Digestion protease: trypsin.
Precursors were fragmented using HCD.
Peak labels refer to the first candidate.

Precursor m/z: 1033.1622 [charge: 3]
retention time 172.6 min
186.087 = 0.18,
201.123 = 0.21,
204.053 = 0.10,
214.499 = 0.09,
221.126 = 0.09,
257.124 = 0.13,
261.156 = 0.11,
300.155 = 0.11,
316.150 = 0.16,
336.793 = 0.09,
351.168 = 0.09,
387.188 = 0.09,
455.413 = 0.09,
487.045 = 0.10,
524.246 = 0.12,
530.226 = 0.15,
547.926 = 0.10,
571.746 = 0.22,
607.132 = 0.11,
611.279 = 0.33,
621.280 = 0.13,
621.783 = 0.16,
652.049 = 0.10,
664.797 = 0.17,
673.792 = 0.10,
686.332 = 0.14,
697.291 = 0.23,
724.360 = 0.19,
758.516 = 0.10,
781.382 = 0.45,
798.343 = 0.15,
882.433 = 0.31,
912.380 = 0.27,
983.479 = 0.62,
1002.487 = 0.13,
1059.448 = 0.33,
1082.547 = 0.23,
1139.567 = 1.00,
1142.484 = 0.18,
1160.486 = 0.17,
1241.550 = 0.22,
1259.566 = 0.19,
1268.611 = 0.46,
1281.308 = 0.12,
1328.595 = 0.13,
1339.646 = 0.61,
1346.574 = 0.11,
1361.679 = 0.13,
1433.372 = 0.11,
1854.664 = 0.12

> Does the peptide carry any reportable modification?
None.

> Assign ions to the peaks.
int. TV at 201.123, int. IDA at 300.155, int. SID at 316.150, int. SIDA at 387.188, y(4) at 524.246, b(9)^2 at 530.226, b(10)-H2O^2 at 571.746, y(5) at 611.279, b(11)-H2O^2 at 621.280, b(11)-H2O^2+i at 621.783, b(12)-H2O^2 at 664.797, b(6) at 697.291, y(6) at 724.360, y(7) at 781.382, b(7) at 798.343, y(8) at 882.433, b(8) at 912.380, y(9) at 983.479, b(9) at 1059.448, y(10) at 1082.547, y(11) at 1139.567, b(10)-H2O at 1142.484, b(10) at 1160.486, b(11)-H2O at 1241.550, b(11) at 1259.566, y(12) at 1268.611, b(12)-H2O at 1328.595, y(13) at 1339.646

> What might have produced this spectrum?
NTSQHETNFTVSIDAIAEGVTTGISAYDR
ID confidence: 0.99
Lower-ranked matches: nothing close

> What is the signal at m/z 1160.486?
The ion b(10) gives the peak at m/z 1160.486; it corresponds to the first 10 residues (NTSQHETNFT), charge 1+.